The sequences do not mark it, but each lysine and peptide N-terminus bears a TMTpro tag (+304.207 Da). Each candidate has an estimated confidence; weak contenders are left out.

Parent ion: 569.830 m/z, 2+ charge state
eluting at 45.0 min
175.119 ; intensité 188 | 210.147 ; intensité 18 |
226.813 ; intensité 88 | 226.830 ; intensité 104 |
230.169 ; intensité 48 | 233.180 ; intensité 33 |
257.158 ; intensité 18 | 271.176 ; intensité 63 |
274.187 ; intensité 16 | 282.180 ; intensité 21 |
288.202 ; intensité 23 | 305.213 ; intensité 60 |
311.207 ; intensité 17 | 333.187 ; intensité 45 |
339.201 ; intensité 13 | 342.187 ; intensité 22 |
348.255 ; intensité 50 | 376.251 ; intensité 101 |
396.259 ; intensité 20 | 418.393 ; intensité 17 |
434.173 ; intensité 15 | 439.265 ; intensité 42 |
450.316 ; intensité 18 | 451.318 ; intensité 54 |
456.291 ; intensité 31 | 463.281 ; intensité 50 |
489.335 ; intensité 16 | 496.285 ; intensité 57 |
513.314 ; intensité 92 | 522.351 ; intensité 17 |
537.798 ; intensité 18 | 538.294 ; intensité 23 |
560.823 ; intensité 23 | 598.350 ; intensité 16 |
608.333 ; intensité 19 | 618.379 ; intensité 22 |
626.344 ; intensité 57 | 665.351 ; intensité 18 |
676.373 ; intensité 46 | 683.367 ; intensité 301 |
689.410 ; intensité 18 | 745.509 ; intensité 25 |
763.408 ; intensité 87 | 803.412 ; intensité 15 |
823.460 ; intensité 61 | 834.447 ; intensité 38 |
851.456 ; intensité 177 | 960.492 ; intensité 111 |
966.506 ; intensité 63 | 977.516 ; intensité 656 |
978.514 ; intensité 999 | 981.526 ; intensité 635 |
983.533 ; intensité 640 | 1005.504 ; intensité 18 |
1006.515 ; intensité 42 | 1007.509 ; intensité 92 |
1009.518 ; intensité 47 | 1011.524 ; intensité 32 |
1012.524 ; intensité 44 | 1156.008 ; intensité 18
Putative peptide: ASYGPALR
Reliability: 0.99
Molecular formula: C45[13C]7H84N12[15N]2O14
Monoisotopic mass: 1137.6467 Da
Cleavages seen: 6 of 7
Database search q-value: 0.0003
Protein match: NADPH-dependent FMN reductase-like domain-containing protein (Bd3619, Q6MHD1)
Measured neutral mass: 1137.645 Da
Residues whose order the peaks leave open: P5-A6
Peak assignments: y1 = 175.119; y2 = 288.202; y4 = 456.291; y5 = 513.314; y5++ = 257.158; y6 = 676.373; y7 = 763.408; b1 = 376.251; b2 = 463.281; b3 = 626.344; b4 = 683.367; b6 = 851.456; y2-NH3 = 271.176; y4-NH3 = 439.265; y5-NH3 = 496.285; b3-H2O = 608.333; b4-H2O = 665.351; a1 = 348.255; a3 = 598.350; a6 = 823.460; prec-H2O++ = 560.823; int PAL = 282.180; int GPAL = 339.201; whole tag = 305.213

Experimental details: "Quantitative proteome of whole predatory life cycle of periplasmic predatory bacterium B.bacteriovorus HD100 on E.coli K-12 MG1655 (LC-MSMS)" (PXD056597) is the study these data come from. The analysed material came from Bdellovibrio bacteriovorus HD100. The sample: strain: HD100 and K-12 MG1655; material: cell pellet; genotype: wild type; medium: Ca/HEPES buffer. Digestion enzyme: trypsin. Instrument of acquisition: Orbitrap Fusion Lumos.